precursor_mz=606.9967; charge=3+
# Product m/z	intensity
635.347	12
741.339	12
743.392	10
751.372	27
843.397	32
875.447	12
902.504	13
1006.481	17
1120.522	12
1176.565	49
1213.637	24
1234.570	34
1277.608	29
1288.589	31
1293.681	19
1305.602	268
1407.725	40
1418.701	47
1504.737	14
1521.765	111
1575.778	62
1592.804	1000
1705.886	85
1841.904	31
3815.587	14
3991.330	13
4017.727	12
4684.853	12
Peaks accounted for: 902.504 is y7, 1293.681 is y10, 1407.725 is y11, 1521.765 is y12, 1592.804 is y13, 1705.886 is y14, 1504.737 is y12-NH3, 1575.778 is y13-NH3
Leading candidate: LLANNYVELSREEIR 90%
Elemental formula: C79H131N23O26
Monoisotopic mass: 1817.9636 Da
Error: +2.6 ppm
Source protein: 4-hydroxybutyrate dehydrogenase (4-hydroxybutanoate:NAD+ oxidoreductase) (4hbD, Q185L3)
Observed mass: 1817.968 Da
Residues the ladder does not order: Y6-E8, L9-R15

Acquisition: The material is from Clostridioides difficile 630. The sample: strain: 630; method: 15N metabolic labelling; ZIC-HILIC fractionation; nanoLC FT-ICR MS/MS. The digestion used trypsin.